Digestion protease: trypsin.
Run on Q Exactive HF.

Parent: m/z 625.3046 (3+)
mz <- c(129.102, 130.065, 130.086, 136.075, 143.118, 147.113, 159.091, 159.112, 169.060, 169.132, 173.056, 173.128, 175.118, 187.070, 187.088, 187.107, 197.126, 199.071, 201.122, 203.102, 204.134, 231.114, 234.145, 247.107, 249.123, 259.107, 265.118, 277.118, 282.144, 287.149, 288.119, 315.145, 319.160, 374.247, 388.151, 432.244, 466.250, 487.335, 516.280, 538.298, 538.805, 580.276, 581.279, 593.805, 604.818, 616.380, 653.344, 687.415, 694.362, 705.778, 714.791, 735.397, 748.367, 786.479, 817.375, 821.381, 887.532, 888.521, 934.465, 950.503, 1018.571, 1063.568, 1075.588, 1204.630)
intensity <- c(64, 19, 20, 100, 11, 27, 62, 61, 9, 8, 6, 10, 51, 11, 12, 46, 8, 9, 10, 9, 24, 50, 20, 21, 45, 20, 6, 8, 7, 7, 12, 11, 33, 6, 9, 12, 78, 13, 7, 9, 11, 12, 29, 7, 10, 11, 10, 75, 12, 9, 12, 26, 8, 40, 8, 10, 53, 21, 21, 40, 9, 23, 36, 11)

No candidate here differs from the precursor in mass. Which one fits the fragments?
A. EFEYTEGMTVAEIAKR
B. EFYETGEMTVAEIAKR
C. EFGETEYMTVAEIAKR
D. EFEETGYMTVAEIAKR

EFEYTEGMTVAEIAKR, option A. Matched b and y ion counts: 13 for A, 11 for B, 9 for C and 9 for D.

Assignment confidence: firm
Fragment ions: 136.075 Imm-Y, 175.118 y1, 249.123 a2, 259.107 b2-H2O, 277.118 b2, 288.119 int. TEG, 374.247 y3, 388.151 b3-H2O, 487.335 y4, 538.298 y10(2+), 616.380 y5, 653.344 y12(2+), 687.415 y6, 786.479 y7, 887.532 y8, 1018.571 y9, 1075.588 y10, 1204.630 y11